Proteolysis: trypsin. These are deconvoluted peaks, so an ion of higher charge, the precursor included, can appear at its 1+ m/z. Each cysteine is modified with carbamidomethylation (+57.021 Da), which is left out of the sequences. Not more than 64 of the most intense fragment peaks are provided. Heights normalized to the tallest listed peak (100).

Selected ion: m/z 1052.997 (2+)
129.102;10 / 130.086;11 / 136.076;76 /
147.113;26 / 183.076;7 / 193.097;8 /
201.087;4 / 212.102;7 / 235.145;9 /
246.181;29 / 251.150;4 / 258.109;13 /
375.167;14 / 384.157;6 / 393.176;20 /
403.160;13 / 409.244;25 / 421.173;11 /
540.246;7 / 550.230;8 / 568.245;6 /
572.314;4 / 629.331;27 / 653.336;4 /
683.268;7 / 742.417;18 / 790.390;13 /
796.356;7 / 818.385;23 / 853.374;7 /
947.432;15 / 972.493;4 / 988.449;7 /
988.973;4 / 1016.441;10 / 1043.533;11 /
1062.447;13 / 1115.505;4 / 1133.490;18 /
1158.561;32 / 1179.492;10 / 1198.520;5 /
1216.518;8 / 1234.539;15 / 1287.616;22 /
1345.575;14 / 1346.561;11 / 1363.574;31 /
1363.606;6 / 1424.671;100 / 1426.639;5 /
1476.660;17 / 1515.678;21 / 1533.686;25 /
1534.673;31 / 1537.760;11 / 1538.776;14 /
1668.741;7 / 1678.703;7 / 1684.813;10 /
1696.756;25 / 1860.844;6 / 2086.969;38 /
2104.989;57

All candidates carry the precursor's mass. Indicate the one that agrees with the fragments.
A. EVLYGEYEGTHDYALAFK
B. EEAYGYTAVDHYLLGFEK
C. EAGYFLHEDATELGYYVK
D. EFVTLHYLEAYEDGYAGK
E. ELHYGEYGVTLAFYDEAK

Candidate C: EAGYFLHEDATELGYYVK.

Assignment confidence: near certain
What each peak is: 147.113 y1+ +K, 246.181 y2+ +V, 409.244 y3+ +Y, 572.314 y4+ +Y, 629.331 y5+ +G, 742.417 y6+ +L, 972.493 y8+ +TE, 1043.533 y9+ +A, 1158.561 y10+ +D, 1287.616 y11+ +E, 1424.671 y12+ +H, 1537.760 y13+ +L, 1684.813 y14+ +F, 201.087 b2+ +EA, 258.109 b3+ +G, 421.173 b4+ +Y, 568.245 b5+ +F, 818.385 b7+ +LH, 947.432 b8+ +E, 1062.447 b9+ +D, 1133.490 b10+ +A, 1234.539 b11+ +T, 1363.574 b12+ +E, 1476.660 b13+ +L, 1533.686 b14+ +G, 1696.756 b15+ +Y, 129.102 y1-H2O+, 130.086 y1-NH3+, 183.076 b2-H2O+, 403.160 b4-H2O+, 550.230 b5-H2O+, 1216.518 b11-H2O+, 1345.575 b12-H2O+, 1515.678 b14-H2O+, 393.176 a4+, 540.246 a5+, 790.390 a7+, 2104.989 prec+, 251.150 internal LH, 384.157 internal GYY, 136.076 imm(Y), 1538.776 y13+ M+1